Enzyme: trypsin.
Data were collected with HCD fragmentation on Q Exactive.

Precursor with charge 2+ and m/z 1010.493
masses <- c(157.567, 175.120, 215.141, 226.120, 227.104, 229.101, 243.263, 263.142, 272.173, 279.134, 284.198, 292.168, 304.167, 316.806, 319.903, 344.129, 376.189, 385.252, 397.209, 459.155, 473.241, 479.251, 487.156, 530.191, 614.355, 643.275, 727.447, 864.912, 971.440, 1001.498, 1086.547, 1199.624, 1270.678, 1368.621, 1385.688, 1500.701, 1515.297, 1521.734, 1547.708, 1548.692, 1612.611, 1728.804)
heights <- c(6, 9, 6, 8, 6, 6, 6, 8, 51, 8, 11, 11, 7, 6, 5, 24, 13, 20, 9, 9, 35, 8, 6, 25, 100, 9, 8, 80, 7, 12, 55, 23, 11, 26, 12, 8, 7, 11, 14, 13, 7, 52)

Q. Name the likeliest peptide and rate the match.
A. YKPMDDAIGDDSEVVIPR (firm, 99%)

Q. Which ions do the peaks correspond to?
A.
mz,ion
175.120,y1+
229.101,internal-PM
272.173,y2+
292.168,b2+
344.129,internal-PMD
385.252,y3+
459.155,internal-PMDD
530.191,internal-PMDDA
643.275,internal-PMDDAI
864.912,y16++
1001.498,parent-H2O++
1086.547,y10+
1199.624,y11+
1270.678,y12+
1385.688,y13+
1500.701,y14+
1728.804,y16+